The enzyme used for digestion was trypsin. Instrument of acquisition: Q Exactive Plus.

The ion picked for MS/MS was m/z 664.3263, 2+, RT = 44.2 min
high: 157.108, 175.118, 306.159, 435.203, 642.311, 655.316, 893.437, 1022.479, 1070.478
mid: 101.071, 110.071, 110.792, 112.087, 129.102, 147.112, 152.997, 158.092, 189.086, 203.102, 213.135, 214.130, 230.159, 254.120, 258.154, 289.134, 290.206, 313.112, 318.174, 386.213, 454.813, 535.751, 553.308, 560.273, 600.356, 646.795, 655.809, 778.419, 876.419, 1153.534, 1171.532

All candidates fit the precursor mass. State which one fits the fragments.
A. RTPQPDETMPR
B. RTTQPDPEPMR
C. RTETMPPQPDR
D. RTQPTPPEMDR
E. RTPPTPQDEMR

Choice E, RTPPTPQDEMR. b and y ions with a match: 6 for A, 8 for B, 6 for C, 8 for D and 12 for E.

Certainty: almost certain
Fragment annotation: {"101.071": "imm. Q", "112.087": "imm. R-NH3", "157.108": "y1-H2O", "158.092": "y1-NH3", "175.118": "y1", "230.159": "a2", "258.154": "b2", "289.134": "y2-NH3", "306.159": "y2", "435.203": "y3", "535.751": "y9^2", "553.308": "b5", "655.316": "precursor-H2O^2", "655.809": "precursor-NH3^2", "778.419": "b7", "876.419": "b8-NH3", "893.437": "b8", "1022.479": "b9", "1070.478": "y9", "1153.534": "b10", "1171.532": "y10"}